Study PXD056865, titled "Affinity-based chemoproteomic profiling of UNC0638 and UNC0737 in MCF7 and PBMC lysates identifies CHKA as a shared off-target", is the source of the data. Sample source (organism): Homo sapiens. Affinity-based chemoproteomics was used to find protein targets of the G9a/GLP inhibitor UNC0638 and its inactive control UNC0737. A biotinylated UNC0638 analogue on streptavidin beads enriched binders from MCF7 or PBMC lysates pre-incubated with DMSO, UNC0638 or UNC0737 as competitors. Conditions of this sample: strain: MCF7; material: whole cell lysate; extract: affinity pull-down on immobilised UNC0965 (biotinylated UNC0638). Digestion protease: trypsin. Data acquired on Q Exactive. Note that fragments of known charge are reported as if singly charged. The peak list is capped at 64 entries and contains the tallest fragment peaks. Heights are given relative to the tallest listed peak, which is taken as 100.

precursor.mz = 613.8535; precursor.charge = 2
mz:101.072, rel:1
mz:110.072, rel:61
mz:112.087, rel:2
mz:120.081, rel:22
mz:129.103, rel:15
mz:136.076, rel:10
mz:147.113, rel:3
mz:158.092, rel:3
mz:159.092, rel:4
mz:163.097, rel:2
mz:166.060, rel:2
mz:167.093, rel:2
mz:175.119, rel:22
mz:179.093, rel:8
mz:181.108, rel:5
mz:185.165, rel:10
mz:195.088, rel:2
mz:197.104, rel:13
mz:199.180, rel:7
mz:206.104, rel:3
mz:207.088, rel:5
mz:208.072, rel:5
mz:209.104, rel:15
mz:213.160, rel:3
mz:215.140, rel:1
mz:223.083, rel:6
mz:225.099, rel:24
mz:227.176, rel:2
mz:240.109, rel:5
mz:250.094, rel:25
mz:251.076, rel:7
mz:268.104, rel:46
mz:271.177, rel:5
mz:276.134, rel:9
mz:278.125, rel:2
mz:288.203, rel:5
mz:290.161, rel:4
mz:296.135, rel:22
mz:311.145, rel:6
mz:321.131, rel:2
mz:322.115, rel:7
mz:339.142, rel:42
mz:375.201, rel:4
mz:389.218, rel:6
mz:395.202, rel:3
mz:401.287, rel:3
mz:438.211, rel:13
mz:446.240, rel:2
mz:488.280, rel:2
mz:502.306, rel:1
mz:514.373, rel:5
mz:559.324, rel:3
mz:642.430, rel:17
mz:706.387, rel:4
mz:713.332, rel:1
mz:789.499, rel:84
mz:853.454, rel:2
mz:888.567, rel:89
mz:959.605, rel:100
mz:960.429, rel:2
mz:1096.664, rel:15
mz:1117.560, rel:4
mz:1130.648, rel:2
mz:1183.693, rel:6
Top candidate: [+43.0058]-SHAVFQIILR, probable
PTMs: carbamylation on the N-terminus
Elemental formula: C56H91N17O14
Calculated monoisotopic mass: 1225.6931 Da
Intensity explained: 77%
Cleavages seen: 9 of 9
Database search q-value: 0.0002
Protein's organism: Homo sapiens
Observed mass: 1225.692 Da
Residues whose order the peaks leave open: none
Fragment annotation: 101.07 imm. Q | 110.07 imm. H | 112.09 imm. R-NH3 | 120.08 imm. F | 158.09 y1-NH3 | 175.12 y1 | 181.11 int HA-CO | 199.18 int II-CO | 209.10 int HA | 227.18 int II | 240.11 a2 | 250.09 b2-H2O | 268.10 b2 | 271.18 y2-NH3 | 276.13 int FQ | 288.20 y2 | 311.15 a3 | 321.13 b3-H2O | 339.14 b3 | 375.20 int VFQ | 389.22 int FQI | 401.29 y3 | 438.21 b4 | 446.24 int AVFQ | 502.31 int FQII | 514.37 y4 | 642.43 y5 | 713.33 b6 | 789.50 y6 | 888.57 y7 | 959.61 y8 | 1096.66 y9